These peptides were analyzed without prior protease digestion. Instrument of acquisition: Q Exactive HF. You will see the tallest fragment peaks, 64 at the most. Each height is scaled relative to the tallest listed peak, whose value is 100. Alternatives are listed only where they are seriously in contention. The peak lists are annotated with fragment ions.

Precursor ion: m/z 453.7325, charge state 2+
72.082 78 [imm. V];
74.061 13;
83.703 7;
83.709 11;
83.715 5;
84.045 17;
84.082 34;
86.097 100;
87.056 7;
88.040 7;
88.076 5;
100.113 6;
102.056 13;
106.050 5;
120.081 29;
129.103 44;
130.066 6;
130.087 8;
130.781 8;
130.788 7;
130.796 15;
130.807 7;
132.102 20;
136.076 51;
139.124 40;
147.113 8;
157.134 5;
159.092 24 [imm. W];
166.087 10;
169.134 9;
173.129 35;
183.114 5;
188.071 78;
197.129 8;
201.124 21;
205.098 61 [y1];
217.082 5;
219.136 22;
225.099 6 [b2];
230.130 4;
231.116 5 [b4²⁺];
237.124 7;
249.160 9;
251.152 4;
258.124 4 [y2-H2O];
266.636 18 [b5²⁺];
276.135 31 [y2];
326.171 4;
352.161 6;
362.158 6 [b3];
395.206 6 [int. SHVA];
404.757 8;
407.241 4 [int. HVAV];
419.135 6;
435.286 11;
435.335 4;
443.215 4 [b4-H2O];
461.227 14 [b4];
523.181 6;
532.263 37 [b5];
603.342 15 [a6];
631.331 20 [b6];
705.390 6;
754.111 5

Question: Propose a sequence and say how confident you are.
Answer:
#1 HSHVAVAW - 0.99

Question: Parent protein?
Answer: Multiple epidermal growth factor-like domains protein 8 (MEGF8, Q7Z7M0), residues 280 to 287.

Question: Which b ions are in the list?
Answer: b2, b3, b4, b5 and b6.

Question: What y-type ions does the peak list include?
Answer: y1 and y2.

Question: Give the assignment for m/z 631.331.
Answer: What appears at m/z 631.331 is b6, namely the first 6 residues (HSHVAV), charge 1+.